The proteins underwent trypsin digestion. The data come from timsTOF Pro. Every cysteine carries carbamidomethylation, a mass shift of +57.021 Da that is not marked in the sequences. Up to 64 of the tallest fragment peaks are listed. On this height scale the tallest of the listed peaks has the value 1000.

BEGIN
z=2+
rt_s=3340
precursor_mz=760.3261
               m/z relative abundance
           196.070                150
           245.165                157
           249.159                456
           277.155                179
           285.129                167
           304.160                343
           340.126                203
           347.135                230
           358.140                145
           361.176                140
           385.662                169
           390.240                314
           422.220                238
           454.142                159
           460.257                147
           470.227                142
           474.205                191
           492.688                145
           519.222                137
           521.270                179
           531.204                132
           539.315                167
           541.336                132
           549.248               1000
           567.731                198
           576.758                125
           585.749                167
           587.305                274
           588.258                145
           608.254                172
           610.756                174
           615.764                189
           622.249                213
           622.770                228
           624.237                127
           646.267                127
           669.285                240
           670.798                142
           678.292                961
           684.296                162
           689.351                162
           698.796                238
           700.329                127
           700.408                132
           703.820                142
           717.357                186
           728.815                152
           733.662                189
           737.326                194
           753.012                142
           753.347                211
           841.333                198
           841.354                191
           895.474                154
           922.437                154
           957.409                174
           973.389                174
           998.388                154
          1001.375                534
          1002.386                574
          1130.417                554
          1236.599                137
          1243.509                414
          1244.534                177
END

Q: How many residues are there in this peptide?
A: It has 12 residues.

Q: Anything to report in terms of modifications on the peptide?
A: No reportable modification.

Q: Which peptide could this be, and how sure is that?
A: YLLECYEGGMER
ID confidence: 90%

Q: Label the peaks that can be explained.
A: 249.16 [a2], 277.16 [b2], 304.16 [y2], 390.24 [b3], 474.21 [y4-H2O], 492.69 [y8-NH3²⁺], 549.25 [y5], 622.25 [y10²⁺], 678.29 [y6], 841.35 [y7], 1001.38 [y8], 1002.39 [y8 13C], 1130.42 [y9], 1243.51 [y10]

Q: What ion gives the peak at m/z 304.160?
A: The signal at m/z 304.160 corresponds to y2, namely the last 2 residues (ER), charge 1+.

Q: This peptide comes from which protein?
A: Aldehyde oxidase (BKM63_20300, A0A1J7CFH1), residues 391 to 402.